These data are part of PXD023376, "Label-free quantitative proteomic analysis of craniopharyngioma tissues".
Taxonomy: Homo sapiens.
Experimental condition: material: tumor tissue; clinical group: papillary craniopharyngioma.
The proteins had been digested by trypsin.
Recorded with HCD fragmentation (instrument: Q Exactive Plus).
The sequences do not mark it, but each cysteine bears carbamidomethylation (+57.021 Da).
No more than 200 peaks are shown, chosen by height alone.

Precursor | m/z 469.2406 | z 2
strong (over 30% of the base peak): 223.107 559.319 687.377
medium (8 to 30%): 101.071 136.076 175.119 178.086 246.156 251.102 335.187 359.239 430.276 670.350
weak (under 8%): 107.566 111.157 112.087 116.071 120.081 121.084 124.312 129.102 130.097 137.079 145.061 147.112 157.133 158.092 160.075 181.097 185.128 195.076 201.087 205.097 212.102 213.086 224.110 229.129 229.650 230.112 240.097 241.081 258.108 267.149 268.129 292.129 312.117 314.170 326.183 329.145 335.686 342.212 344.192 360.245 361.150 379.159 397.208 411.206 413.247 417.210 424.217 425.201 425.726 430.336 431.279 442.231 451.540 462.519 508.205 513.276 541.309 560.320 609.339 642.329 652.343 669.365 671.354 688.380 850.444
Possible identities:
1) TYNEALAR, firm
Modifications: none; Calculated monoisotopic mass: 936.4665 Da; Matched intensity: 32%; Bond coverage: 5 of 7; Source protein: Protein unc-13 homolog D (UNC13D, Q70J99); Residues: 600-607; Organism: Homo sapiens; Observed mass: 936.467 Da; Residues the ladder does not order: T1-N3
Assigned peaks: immonium R-NH3 (112.087); immonium Y (136.076); immonium Y iso1 (137.079); y1-NH3 (158.092); y1 (175.119); y2-NH3 (229.129); y2 (246.156); internal EAL (314.170); y3-NH3 (342.212); y3 (359.239); y3 iso1 (360.245); b3-H2O (361.150); b3 (379.159); y4-NH3 (413.247); y4 (430.276); y4 iso1 (431.279); b4 (508.205); y5-H2O (541.309); y5 (559.319); y5 iso1 (560.320)